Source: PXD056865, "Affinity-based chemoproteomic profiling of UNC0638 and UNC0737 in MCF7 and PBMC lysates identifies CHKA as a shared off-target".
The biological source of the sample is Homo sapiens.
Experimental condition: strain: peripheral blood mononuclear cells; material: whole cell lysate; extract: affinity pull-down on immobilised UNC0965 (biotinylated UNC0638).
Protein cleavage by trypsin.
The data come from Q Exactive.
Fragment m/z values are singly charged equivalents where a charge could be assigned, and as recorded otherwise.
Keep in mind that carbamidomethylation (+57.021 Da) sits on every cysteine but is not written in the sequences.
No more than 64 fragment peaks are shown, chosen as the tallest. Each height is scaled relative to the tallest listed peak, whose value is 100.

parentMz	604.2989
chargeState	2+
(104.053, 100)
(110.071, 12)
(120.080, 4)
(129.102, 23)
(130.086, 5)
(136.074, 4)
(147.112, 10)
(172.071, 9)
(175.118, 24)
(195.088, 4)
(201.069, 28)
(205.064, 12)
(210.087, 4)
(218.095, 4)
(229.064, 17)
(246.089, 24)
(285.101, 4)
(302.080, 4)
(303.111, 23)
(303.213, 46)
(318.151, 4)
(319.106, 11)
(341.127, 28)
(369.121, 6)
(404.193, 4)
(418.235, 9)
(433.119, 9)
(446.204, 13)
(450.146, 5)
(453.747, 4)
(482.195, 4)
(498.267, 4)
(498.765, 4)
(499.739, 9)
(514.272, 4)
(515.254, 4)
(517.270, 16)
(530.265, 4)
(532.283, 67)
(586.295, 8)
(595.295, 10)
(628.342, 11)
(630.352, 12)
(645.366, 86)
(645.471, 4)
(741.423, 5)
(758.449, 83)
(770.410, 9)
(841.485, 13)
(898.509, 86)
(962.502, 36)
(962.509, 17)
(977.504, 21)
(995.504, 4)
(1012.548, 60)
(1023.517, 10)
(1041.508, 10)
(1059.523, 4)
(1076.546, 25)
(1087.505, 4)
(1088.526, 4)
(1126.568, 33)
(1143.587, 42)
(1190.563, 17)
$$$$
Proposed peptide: MNGM[+15.9949]LLNDRK
Probability: 99%
Alternatives: nothing close
Modifications: oxidation on M4; Order not shown by the fragments: none
Explained peaks: Imm-M at 104.053, y1-H2O at 129.102, y1-NH3 at 130.086, y1 at 147.112, NG internal at 172.071, GM[+15.9949] internal at 205.064, a2 at 218.095, b2-NH3 at 229.064, b2 at 246.089, b3-H2O at 285.101, b3 at 303.111, y2 at 303.213, NGM[+15.9949] internal at 319.106, y3 at 418.235, b4-NH3 at 433.119, b4 at 450.146, y4-H2O at 514.272, y4-NH3 at 515.254, y9-NH3 2+ at 530.265, y4 at 532.283, parent-H2O 2+ at 595.295, y5-NH3 at 628.342, y5 at 645.366, y6-NH3 at 741.423, y6 at 758.449, y7-CH4SO at 841.485, y8-CH4SO at 898.509, y8 at 962.509, y9-CH4SO at 1012.548, y9-NH3 at 1059.523, y9 at 1076.546